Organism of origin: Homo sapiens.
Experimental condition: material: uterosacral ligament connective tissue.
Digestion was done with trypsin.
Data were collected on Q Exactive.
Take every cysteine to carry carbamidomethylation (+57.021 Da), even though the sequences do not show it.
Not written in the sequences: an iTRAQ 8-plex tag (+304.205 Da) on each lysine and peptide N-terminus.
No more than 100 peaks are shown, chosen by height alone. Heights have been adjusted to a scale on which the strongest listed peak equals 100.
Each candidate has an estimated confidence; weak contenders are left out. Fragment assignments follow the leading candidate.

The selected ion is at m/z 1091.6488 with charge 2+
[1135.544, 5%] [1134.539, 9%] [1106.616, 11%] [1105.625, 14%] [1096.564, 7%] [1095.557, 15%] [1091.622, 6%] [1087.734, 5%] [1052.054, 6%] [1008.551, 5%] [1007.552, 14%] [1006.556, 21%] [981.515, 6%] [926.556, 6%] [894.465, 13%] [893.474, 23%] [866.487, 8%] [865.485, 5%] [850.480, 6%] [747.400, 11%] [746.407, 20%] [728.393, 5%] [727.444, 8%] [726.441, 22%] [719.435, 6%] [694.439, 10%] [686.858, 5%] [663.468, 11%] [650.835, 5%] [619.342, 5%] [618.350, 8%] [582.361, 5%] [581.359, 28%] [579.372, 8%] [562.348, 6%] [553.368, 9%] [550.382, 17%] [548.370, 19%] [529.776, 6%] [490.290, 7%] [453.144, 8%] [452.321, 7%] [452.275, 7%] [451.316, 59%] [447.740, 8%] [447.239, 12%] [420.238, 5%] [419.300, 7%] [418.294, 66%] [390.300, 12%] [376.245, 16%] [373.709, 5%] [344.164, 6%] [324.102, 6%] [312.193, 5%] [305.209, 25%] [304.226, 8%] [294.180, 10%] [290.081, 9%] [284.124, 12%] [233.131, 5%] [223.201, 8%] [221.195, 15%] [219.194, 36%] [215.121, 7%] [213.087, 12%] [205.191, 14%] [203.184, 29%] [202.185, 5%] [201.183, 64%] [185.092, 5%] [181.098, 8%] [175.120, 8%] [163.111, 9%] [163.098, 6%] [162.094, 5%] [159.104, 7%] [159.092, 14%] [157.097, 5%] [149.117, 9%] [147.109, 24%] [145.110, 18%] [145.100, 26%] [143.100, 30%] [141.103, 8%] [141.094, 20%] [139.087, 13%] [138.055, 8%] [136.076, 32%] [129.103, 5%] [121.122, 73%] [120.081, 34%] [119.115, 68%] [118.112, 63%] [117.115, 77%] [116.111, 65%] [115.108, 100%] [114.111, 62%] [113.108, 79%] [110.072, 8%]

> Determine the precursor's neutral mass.
2181.283 Da. Working: subtract the proton mass 1.00728 from the m/z, then multiply by 2.

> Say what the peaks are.
y1 +K	451.316
y2 +V	550.382
y3 +I	663.468
y7	1087.734
b1 +I	418.294
b2 +Y	581.359
b3 +I	694.439
b5 +GD	866.487
b6 +D	981.515
b7 +N	1095.557
a1	390.300
a2	553.368
int. PLT-H2O	294.180
int. PLT	312.193
immonium Y	136.076
cleaved tag	305.209
reporter	113.108
reporter	114.111
reporter	115.108
reporter	116.111
reporter	117.115
reporter	118.112
reporter	119.115
reporter	121.122
b1 M+1	419.300
y1 M+1	452.321
b2 M+1	582.361
b7 M+1	1096.564

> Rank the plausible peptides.
IYIGDDNPLTLIVK (almost certain)

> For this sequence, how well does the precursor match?
The mass error is -1.8 ppm, as the calculated m/z is 1091.6508.

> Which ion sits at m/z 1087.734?
The peak at m/z 1087.734 belongs to y7, i.e. the last 7 residues (PLTLIVK), charge 1+.